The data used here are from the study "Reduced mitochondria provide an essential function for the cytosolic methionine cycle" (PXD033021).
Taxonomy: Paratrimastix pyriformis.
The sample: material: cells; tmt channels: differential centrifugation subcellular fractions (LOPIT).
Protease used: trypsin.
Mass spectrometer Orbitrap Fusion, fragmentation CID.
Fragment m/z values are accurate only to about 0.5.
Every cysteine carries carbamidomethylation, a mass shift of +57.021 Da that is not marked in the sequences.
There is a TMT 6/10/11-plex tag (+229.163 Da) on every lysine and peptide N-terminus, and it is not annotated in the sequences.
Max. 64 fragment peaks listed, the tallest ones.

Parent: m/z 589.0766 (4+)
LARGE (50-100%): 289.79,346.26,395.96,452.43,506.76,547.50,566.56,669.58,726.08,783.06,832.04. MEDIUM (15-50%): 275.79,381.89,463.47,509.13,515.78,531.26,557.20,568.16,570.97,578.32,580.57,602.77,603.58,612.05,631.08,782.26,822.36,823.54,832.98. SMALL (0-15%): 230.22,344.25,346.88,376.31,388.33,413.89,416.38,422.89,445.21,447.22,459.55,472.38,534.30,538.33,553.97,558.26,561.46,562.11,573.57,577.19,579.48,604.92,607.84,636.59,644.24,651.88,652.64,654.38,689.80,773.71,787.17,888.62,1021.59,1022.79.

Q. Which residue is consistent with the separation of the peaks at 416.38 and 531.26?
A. Spacing 114.88 -> aspartate (D), residue mass 115.03.

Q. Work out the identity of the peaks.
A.
416.38,y4
531.26,y5 +D
644.24,y6 +L
547.50,y10++
612.05,y11++ +E
669.58,y12++ +D
726.08,y13++ +L
782.26,y14++ +L
832.04,y15++ +V
888.62,y16++ +L
344.25,b1 +N
578.32,b3 +PH
289.79,b3++
346.26,b4++ +L
395.96,b5++ +V
452.43,b6++ +L
509.13,b7++ +L
566.56,b8++ +D
631.08,b9++ +E
787.17,b12++ +PTN
561.46,b3-NH3
579.48,b3 isotope

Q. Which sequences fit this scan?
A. {"NPHLVLLDEPTNHLDVAAR": 0.99}